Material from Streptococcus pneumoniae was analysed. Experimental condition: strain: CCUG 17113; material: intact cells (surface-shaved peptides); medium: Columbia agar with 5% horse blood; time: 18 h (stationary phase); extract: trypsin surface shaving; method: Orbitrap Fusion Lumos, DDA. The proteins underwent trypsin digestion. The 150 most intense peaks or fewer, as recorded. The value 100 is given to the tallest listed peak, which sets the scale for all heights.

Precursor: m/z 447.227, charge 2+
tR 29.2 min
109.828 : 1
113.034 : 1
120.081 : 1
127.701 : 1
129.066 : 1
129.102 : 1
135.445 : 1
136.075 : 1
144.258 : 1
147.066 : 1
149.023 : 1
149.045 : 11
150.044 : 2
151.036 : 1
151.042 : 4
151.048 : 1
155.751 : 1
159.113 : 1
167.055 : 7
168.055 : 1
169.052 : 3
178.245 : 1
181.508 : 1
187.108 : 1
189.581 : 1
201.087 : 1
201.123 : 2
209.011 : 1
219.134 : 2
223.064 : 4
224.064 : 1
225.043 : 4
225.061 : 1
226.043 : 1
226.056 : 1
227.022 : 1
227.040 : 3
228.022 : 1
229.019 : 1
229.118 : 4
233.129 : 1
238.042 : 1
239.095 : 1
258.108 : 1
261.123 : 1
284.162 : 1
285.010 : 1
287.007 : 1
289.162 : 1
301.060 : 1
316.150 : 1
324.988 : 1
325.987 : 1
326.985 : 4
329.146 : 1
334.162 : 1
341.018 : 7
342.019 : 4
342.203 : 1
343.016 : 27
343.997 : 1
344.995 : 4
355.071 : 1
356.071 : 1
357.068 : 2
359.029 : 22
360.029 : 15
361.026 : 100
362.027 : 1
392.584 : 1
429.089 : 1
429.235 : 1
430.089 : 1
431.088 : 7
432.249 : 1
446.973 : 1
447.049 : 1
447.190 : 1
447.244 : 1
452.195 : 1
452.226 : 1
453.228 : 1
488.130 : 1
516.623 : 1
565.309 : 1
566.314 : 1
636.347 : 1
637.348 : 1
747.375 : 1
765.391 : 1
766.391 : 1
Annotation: b2 129.07 | immonium Y 136.08 | b3 258.11 | y2 289.16 | b4 329.15 | y3 452.23 | y3 iso1 453.23 | y4 565.31 | y4 iso1 566.31 | y5 636.35 | y5 iso1 637.35 | y6-H2O 747.38 | y6 765.39
Proposed peptide: GAEAIYNR
Reliability: 90%
Next best: none in contention
Modified residues: none
Elemental formula: C38H60N12O13
Monoisotopic mass: 892.4403 Da
Matched intensity: 3%
Cleavages seen: 5 of 7
Observed mass: 892.439 Da